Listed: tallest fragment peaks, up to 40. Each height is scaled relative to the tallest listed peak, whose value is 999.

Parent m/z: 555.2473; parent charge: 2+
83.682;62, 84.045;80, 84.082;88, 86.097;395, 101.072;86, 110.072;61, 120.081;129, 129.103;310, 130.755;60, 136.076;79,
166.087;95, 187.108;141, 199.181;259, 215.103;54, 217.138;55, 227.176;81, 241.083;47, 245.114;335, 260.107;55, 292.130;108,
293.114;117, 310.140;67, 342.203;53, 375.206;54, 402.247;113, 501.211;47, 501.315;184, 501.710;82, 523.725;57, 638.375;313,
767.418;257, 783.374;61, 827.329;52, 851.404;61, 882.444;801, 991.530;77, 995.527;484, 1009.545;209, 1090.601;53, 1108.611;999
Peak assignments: 166.087 y1, 851.404 y7, 241.083 b2-H2O, 827.329 b7-H2O, 84.045 Imm-E-H2O, 120.081 Imm-F
Proposed sequence: EEDNSRNVF (fairly confident)
Mods: none | Formula: C45H68N14O19 | Calculated monoisotopic mass: 1108.4785 Da | Mass error: +1.4 ppm | Intensity explained: 7% | Backbone bonds with an ion: 2 of 8 | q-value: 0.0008 | Protein match: Serpin B8 (SERPINB8, P50452) | Organism: Homo sapiens | Order taken from the database: D3-V8

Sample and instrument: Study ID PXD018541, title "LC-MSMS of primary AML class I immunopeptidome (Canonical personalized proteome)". Sample organism: Homo sapiens. The experiment did not involve protease digestion of the sample. The instrument in this experiment was Q Exactive HF.